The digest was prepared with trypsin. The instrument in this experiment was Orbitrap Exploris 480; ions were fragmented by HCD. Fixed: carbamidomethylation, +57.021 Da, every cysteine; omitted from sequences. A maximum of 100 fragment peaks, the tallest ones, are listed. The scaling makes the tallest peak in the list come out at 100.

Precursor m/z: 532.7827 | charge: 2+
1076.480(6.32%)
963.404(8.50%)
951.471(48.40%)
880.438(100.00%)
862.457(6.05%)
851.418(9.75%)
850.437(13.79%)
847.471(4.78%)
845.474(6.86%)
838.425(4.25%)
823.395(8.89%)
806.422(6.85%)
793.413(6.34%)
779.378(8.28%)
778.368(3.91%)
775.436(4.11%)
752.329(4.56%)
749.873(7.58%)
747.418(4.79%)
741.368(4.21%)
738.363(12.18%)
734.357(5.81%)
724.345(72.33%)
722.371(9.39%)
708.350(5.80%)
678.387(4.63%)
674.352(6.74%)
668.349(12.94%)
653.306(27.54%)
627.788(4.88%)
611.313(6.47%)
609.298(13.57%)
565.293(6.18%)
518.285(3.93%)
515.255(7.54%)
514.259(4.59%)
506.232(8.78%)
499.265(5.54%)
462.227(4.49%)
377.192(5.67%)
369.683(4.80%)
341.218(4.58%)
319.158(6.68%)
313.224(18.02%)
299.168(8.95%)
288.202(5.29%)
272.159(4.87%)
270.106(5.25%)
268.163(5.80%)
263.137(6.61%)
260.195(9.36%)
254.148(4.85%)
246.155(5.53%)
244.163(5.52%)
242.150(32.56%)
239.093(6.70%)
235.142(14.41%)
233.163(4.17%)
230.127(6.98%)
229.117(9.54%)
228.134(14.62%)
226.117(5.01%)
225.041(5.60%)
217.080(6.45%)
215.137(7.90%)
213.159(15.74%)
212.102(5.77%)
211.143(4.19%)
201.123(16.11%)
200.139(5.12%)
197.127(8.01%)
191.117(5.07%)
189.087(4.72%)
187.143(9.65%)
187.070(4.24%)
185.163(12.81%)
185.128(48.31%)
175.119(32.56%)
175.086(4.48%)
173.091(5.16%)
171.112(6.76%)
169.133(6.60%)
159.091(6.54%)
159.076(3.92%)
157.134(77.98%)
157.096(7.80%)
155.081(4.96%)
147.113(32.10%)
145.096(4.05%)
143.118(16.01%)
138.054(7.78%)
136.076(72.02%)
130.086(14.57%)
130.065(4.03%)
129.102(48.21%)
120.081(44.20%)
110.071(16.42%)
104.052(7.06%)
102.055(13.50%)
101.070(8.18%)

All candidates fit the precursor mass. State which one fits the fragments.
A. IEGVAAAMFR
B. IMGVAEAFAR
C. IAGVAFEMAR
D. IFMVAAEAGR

C = IAGVAFEMAR. A count of matched b and y ions gives 2 for A, 3 for B, 10 for C and 2 for D.

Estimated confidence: near certain, 99%
Fragment matches: 880.438 -> y8, 157.134 -> a2, 724.345 -> y6, 951.471 -> y9, 185.128 -> b2, 120.081 -> immonium F, 175.119 -> y1, 242.150 -> b3, 653.306 -> y5, 313.224 -> a4, 228.134 -> AGV internal, 102.055 -> immonium E, 104.052 -> immonium M, 377.192 -> y3, 246.155 -> y2, 341.218 -> b4